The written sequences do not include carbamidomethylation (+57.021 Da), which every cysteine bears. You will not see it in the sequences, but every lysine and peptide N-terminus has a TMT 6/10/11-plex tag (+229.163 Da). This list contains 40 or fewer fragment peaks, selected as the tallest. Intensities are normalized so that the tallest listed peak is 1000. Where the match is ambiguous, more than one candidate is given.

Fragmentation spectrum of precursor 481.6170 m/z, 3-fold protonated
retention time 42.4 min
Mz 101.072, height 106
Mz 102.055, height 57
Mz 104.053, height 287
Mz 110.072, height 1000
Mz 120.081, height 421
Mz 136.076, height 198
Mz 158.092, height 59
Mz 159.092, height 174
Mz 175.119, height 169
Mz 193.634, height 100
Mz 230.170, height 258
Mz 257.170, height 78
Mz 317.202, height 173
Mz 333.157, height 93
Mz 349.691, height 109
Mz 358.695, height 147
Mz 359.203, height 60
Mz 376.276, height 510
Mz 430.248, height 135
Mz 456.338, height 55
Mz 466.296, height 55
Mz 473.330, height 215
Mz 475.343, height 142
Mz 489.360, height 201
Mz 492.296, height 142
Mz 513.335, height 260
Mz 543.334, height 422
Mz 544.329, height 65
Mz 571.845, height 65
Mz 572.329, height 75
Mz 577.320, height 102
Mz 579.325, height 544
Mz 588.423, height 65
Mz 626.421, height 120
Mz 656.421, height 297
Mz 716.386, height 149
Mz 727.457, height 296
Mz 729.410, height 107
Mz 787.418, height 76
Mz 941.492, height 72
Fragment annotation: {"y1 +R": 175.119, "y4 +FLG": 492.296, "y5 +S": 579.325, "y6 +H": 716.386, "y6^2+": 358.695, "y7 +A": 787.418, "b2 +EA": 430.248, "b3 +L": 543.334, "b4 +L": 656.421, "b5 +A": 727.457, "y1-17": 158.092, "y6-18^2+": 349.691, "E immonium": 102.055, "H immonium": 110.072, "F immonium": 120.081, "cleaved tag": 230.170}
Candidate sequences:
1. EALLAHSFLGR, probability 99%
Mods: only the fixed ones
Calculated monoisotopic mass: 1441.8244 Da
Precursor error: +3.3 ppm
Cleavages seen: 7 of 10
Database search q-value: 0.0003
Precursor neutral mass: 1441.829 Da

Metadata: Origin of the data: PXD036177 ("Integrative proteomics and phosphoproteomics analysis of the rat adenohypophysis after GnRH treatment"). The sample is from Rattus norvegicus. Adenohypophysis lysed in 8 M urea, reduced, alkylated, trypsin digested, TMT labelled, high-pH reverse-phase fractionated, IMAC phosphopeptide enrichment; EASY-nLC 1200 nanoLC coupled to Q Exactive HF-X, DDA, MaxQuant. Recorded for this sample: material: adenohypophysis; multiplexed conditions: negative control and GnRH (gonadorelin) treated. Cleavage enzyme: trypsin. The method of fragmentation was HCD.